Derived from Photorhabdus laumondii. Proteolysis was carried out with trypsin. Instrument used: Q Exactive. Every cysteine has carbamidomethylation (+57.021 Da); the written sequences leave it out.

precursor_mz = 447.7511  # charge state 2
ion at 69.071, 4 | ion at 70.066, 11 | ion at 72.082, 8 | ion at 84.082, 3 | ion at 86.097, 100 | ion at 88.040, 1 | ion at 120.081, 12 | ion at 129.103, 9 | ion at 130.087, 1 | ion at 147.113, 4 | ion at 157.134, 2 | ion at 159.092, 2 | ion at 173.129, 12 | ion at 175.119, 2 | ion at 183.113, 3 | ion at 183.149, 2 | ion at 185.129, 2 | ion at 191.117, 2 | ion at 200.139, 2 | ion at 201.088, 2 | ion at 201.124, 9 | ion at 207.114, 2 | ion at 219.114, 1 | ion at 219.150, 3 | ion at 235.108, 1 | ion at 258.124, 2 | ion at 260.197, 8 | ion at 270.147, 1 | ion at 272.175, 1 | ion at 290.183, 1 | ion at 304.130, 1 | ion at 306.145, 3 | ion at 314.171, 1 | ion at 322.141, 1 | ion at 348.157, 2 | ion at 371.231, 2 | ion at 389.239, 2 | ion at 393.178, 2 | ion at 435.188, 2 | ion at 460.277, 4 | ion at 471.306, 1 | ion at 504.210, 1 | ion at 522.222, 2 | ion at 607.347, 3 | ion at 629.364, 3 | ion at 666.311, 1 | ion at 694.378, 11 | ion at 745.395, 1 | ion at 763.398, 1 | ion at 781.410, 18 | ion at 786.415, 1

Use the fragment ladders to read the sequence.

For precursor m/z 447.7511 and charge 2+: neutral mass 893.488 Da.

y-ion ladder, read starting at the C-terminus, from H2O plus a proton (19.018):
y1 147.113: +128.095 = K
y2 260.197: +113.084 = L/I
y3 389.239: +129.042 = E
y4 460.277: +71.038 = A
y5 607.347: +147.070 = F
y6 694.378: +87.031 = S
y7 781.410: +87.032 = S
Taking the last y ion from MH+ leaves 113.08 = L/I

Result: ISSFAELK, 893.486 Da (calculated). The ladders do not distinguish L from I.

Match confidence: confident, 99%
Annotated peaks: 84.08 is imm(K-NH3); 86.10 is imm(L/I); 120.08 is imm(F); 129.10 is y1-H2O; 130.09 is y1-NH3; 147.11 is y1; 173.13 is a2; 183.11 is b2-H2O; 191.12 is internal FA-CO; 201.09 is internal AE; 201.12 is b2; 207.11 is internal SF-CO; 219.11 is internal FA; 235.11 is internal SF; 260.20 is y2; 270.15 is b3-H2O; 304.13 is internal SSF-H2O; 306.15 is internal SFA; 314.17 is internal AEL; 322.14 is internal SSF; 348.16 is internal FAE; 371.23 is y3-H2O; 389.24 is y3; 393.18 is internal SSFA; 435.19 is internal SFAE; 460.28 is y4; 607.35 is y5; 694.38 is y6; 763.40 is y7-H2O; 781.41 is y7